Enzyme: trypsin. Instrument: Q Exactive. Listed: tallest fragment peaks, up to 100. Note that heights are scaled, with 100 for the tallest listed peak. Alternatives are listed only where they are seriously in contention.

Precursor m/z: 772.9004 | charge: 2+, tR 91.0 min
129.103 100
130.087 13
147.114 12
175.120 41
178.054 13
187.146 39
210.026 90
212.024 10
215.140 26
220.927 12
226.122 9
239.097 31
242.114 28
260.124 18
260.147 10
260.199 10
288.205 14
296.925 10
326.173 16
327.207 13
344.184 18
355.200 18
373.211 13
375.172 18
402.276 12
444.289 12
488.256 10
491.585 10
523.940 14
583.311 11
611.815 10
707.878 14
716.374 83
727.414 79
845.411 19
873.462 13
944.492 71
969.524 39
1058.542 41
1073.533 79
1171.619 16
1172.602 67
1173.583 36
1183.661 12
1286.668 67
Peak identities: {"y1": 175.120, "y6": 716.374, "y7": 845.411, "y8": 944.492, "y10": 1172.602, "b3": 260.124, "b4": 373.211, "b10": 1073.533, "b3-H2O": 242.114, "b4-H2O": 355.200, "b6-H2O": 583.311, "int VEP": 326.173}
Suggested sequence: TGTIVEVEPFPEAR (almost certain, 99%)
PTMs: none; Calculated monoisotopic mass: 1543.7882 Da; Precursor error: -1.3 ppm; Matched intensity: 36%; Cleavages seen: 7 of 13; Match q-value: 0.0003; Order taken from the database: T1-T3, V5-E6, P9-F10, P11-A13
Likely interfering peptide: MKDLNANDIEAAIK (2+), giving y1 147.114, y2 260.199, b3 375.172, y4 402.276, b4 488.256, y12 1286.668